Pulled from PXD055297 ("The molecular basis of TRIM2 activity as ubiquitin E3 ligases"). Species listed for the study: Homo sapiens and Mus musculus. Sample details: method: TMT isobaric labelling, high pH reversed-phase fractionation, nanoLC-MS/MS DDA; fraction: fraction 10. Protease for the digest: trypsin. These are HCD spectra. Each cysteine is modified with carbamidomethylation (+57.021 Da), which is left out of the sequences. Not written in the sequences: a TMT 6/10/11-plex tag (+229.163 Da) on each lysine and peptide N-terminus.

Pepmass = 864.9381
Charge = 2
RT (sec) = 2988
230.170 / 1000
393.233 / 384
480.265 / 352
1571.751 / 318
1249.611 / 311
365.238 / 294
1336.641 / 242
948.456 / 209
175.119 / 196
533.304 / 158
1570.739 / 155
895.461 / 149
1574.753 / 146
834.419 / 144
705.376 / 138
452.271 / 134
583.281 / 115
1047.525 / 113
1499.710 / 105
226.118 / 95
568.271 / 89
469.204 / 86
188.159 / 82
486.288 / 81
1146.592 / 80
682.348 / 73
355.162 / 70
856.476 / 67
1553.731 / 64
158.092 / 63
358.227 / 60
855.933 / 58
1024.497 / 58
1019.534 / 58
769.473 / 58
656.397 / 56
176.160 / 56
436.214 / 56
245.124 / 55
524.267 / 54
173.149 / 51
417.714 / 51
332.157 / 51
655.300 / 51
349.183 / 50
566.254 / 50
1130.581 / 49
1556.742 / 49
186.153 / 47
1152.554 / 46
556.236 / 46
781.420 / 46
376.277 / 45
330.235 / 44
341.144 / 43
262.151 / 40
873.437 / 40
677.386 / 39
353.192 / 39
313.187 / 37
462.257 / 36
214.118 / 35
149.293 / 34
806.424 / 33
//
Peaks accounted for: y1 175.119, y2 262.151, y3 349.183, y4 436.214, y5 583.281, y6 682.348, y7 781.420, y8 895.461, y9 1024.497, y10 1152.554, y11 1249.611, y12 1336.641, b1 393.233, b2 480.265, b4 705.376, b5 834.419, b6 948.456, b7 1047.525, b8 1146.592, y1-NH3 158.092, y2-NH3 245.124, y3-NH3 332.157, y5-NH3 566.254, y10-NH3^2 568.271, b2-H2O 462.257, a1 365.238, a2 452.271, a5 806.424, a7 1019.534, precursor-H2O^2 855.933, internal NV 214.118, internal PQ 226.118, internal NVV 313.187, internal PQE 355.162, internal PQEN 469.204, whole tag 230.170
ID: YSPQENVVFSSSR (prob. 99%)
Theoretical neutral mass: 1727.8682 Da
Mass error: -3.8 ppm
From protein: Homeobox protein Hox-C6 (HOXC6, P09630)
Peptide ends: one end was not made by the enzyme